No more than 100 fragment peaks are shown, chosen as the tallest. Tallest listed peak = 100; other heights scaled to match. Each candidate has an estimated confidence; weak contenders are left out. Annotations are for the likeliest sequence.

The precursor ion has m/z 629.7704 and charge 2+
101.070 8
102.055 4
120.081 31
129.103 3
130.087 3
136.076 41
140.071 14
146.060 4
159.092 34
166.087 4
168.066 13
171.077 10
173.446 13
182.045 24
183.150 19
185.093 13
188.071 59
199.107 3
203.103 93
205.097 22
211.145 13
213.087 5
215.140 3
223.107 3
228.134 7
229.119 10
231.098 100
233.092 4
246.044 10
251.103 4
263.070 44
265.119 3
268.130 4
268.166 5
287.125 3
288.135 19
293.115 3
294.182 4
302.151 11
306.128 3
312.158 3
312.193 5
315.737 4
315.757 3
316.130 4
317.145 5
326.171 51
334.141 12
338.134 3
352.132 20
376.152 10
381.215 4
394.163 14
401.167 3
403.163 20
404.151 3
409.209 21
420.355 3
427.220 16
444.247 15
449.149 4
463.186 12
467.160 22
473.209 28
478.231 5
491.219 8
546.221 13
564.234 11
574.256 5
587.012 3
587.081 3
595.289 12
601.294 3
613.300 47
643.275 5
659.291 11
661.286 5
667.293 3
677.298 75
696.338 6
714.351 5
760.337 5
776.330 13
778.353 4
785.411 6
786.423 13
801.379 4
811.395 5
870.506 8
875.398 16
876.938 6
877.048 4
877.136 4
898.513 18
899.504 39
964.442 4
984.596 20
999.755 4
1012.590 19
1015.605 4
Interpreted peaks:
205.10	y1 +W
352.13	y2 +M(ox)
467.16	y3 +D
677.30	y5 +PI
778.35	y6 +T
231.10	b2 +TE
394.16	b3 +Y
288.14	y2-CH4SO
403.16	y3-CH4SO
449.15	y3-H2O
613.30	y5-CH4SO
659.29	y5-H2O
714.35	y6-CH4SO
760.34	y6-H2O
801.38	y7-CH4SO
964.44	y8-CH4SO
213.09	b2-H2O
376.15	b3-H2O
463.19	b4-H2O
564.23	b5-H2O
661.29	b6-H2O
203.10	a2
294.18	int(TPI-H2O)
312.19	int(TPI)
326.17	int(PID)
427.22	int(TPID)
473.21	int(PIDM(ox))
102.06	Imm-E
136.08	Imm-Y
159.09	Imm-W
Sequence: TEYSTPIDM(ox)W
Confidence: confident, 99%
Alternative assignments: none found
Mods: oxidation on M9
Theoretical neutral mass: 1257.5224 Da
Mass error: +3.1 ppm
Intensity explained: 51%
Organism: Homo sapiens
Precursor neutral mass: 1257.526 Da
Order not fixed by the main ion series: T1-E2, P6-I7

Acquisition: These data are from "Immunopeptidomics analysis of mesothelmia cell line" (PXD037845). Derived from Homo sapiens. Enzyme: none (no digestion step). Measured on Orbitrap Fusion.